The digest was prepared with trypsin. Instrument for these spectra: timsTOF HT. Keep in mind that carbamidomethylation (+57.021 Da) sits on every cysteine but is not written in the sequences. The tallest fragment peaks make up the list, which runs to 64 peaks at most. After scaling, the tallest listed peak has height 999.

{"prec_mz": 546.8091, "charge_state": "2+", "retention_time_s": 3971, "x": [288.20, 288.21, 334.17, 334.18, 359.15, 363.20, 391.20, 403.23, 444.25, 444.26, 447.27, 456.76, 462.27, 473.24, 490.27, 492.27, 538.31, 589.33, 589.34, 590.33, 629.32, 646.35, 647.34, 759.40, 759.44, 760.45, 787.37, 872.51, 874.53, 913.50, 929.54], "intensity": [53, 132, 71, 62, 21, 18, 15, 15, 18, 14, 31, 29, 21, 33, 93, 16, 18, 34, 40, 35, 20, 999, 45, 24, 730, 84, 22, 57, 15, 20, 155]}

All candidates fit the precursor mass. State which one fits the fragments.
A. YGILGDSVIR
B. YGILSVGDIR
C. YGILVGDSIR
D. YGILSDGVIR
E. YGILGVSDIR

E, peptide YGILGVSDIR. Count the b and y ions that match: 8 for A, 8 for B, 8 for C, 7 for D and 10 for E.

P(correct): 99%
Fragment ions:
| m/z | ion |
|---|---|
| 646.35 | y6 |
| 759.44 | y7 |
| 929.54 | y9 |
| 288.21 | y2 |
| 490.27 | y4 |
| 334.18 | b3 |
| 872.51 | y8 |
| 589.33 | y5 |
| 473.24 | y4-NH3 |
| 447.27 | b4 |
| 456.76 | y9-NH3²⁺ |
| 359.15 | int GVSD |
| 629.32 | y6-NH3 |
| 403.23 | y3 |